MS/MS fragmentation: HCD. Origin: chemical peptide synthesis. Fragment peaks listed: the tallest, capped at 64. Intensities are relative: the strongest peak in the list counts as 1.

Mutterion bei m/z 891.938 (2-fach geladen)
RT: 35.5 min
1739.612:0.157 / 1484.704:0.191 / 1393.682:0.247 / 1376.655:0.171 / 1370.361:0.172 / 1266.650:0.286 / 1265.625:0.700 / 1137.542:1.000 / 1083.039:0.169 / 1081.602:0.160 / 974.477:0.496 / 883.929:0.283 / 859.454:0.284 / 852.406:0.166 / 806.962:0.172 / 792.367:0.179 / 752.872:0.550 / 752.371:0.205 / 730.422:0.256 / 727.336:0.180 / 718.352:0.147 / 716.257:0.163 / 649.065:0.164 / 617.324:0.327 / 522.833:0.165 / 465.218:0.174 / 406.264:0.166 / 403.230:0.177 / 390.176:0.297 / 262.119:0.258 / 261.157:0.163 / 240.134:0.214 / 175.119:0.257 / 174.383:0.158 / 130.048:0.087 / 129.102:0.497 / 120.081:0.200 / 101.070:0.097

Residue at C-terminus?
Arginine, R.

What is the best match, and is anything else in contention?
FNQQKYDEIAEELR
Chance of being right: 99%

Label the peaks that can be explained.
{"y9": 1137.542, "y10": 1265.625, "y12-NH3 2+": 752.872, "y8": 974.477, "y5": 617.324, "b3": 390.176, "y7": 859.454, "b2": 262.119, "y1": 175.119, "y11": 1393.682, "y12-H2O 2+": 752.371, "F immonium": 120.081, "b6-NH3": 792.367, "y11-NH3": 1376.655, "Q immonium": 101.070}